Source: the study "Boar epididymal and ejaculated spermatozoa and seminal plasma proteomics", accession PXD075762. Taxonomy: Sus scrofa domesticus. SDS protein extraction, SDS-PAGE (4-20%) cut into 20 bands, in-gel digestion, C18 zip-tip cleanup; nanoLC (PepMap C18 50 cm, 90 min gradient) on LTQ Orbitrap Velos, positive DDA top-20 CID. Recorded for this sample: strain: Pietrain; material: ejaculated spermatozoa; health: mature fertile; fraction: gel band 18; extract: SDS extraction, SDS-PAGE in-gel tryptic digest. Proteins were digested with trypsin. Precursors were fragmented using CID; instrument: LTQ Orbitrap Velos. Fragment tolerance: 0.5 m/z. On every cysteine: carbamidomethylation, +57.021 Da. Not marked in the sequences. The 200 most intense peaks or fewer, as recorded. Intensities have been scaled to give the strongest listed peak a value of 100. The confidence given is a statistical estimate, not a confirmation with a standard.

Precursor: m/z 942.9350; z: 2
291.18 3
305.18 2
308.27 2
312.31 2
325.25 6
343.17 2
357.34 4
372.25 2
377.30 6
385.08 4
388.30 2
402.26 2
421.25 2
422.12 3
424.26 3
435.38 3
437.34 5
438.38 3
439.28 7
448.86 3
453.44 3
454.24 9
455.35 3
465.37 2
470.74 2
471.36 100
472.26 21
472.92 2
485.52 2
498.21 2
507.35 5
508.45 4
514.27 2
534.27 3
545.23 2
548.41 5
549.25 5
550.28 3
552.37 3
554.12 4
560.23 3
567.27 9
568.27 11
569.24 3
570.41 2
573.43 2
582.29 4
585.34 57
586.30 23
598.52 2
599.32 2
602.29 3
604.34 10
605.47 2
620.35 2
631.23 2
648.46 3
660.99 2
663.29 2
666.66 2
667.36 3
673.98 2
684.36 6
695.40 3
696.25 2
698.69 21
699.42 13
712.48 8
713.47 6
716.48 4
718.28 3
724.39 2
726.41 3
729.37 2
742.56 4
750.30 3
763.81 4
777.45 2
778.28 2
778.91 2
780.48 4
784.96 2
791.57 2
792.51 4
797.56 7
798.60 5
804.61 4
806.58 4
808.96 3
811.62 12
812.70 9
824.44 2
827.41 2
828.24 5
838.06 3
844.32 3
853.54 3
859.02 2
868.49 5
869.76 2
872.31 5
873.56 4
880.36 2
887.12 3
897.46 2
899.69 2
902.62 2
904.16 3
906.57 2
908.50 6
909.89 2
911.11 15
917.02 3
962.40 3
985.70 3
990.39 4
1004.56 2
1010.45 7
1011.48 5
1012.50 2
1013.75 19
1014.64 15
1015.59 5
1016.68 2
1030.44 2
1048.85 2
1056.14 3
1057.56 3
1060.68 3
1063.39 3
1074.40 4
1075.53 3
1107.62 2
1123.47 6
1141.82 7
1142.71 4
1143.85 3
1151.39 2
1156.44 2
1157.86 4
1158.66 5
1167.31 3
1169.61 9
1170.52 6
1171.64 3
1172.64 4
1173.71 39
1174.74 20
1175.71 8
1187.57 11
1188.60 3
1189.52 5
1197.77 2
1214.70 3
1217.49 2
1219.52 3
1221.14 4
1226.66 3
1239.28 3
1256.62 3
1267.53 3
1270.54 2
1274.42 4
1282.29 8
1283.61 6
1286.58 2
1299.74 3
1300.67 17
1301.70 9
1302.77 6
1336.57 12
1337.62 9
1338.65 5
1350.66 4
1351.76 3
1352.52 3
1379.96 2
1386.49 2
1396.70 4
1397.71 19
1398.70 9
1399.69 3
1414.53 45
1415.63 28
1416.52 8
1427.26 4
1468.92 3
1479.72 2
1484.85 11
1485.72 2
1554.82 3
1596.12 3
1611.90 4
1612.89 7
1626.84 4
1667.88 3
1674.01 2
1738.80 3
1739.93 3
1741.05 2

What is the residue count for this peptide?
Residue count: 15.

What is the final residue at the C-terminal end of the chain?
Lysine, symbol K.

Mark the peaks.
471.36: y4; 585.34: y5 +N; 698.69: y6 +L; 811.62: y7 +L; 1013.75: y9 +SD; 1173.71: y10 +C; 1336.57: y11 +Y; 1611.90: y13 +QM(ox); 402.26: b3 +LCQ; 712.48: b5 +M(ox)Y; 1074.40: b8 +CSD; 1187.57: b9 +L; 1300.67: b10 +L; 1414.53: b11 +N; 1738.80: b14 +PNL; 454.24: y4-NH3; 567.27: y5-H2O; 568.27: y5-NH3; 695.40: b5-NH3; 1169.61: b9-H2O; 1283.61: b10-NH3; 1396.70: b11-H2O; 1397.71: b11-NH3; 684.36: a5; 455.35: y4-NH3 isotope; 472.26: y4 isotope; 569.24: y5-NH3 isotope; 586.30: y5 isotope; 1014.64: y9 isotope; 1075.53: b8 isotope; 1174.74: y10 isotope; 1188.60: b9 isotope; 1301.70: b10 isotope; 1337.62: y11 isotope; 1398.70: b11-NH3 isotope; 1415.63: b11 isotope; 1739.93: b14 isotope

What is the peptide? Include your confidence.
LCQM(ox)YCSDLLNPNLK
How sure: 99%
Other candidates: none

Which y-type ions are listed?
y4, y5, y6, y7, y9, y10, y11 and y13.

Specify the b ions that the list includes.
b3, b5, b8, b9, b10, b11 and b14.

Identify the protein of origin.
Sperm acrosome membrane-associated protein 3 (A0A8D0SHU0), residues 125 to 139; it is shared, with other genes numbering 4.